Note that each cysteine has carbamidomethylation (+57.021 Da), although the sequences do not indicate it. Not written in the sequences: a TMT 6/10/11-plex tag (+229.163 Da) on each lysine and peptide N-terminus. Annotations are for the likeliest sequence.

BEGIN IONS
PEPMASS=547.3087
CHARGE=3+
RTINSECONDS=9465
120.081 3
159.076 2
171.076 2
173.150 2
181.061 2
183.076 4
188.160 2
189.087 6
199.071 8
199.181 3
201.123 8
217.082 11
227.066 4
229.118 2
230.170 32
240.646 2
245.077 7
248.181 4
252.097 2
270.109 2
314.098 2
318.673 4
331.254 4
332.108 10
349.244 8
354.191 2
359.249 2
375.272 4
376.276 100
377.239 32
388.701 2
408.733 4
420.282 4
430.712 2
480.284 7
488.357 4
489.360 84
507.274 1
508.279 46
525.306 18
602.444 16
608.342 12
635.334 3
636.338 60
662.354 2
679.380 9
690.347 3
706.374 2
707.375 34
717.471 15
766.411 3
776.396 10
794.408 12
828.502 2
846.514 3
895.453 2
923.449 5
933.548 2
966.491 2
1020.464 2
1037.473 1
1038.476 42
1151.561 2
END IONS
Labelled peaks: 120.081 [Imm-F], 159.076 [int AS], 189.087 [int SE-CO], 199.071 [int SE-H2O], 201.123 [int DL-CO], 217.082 [int SE], 227.066 [int ED-H2O], 229.118 [int DL], 230.170 [intact tag], 245.077 [int ED], 314.098 [int SED-H2O], 332.108 [int SED], 349.244 [a1], 359.249 [y1-NH3], 376.276 [y1], 377.239 [b1], 480.284 [a2], 489.360 [y2], 508.279 [b2], 602.444 [y3], 608.342 [a3], 636.338 [b3], 679.380 [a4], 690.347 [b4-NH3], 707.375 [b4], 717.471 [y4], 766.411 [a5], 776.396 [b5-H2O], 794.408 [b5], 828.502 [y5-H2O], 846.514 [y5], 895.453 [a6], 923.449 [b6], 933.548 [y6], 1020.464 [b7-H2O], 1038.476 [b7], 1151.561 [b8]
Candidate: FMQASEDLLK
Estimated probability: 99%
Alternative assignments: none in contention
Molecular formula: C68[13C]8H124N14[15N]2O21S; Theoretical neutral mass: 1638.9057 Da; Intensity explained: 88%; Backbone bonds with an ion: 9 of 9; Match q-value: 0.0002; Measured neutral mass: 1638.904 Da; Stretches of unproven order: none

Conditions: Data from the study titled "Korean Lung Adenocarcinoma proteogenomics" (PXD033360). The origin of the sample is Homo sapiens. Experimental condition: material: lung tissue; clinical group: never-smoker lung adenocarcinoma without EGFR or ALK alteration; extract: tryptic peptides, high-pH reversed-phase fraction, global proteome; fraction: 4. Protease for the digest: trypsin. The mass spectrometer used was Q Exactive, with HCD as the fragmentation method.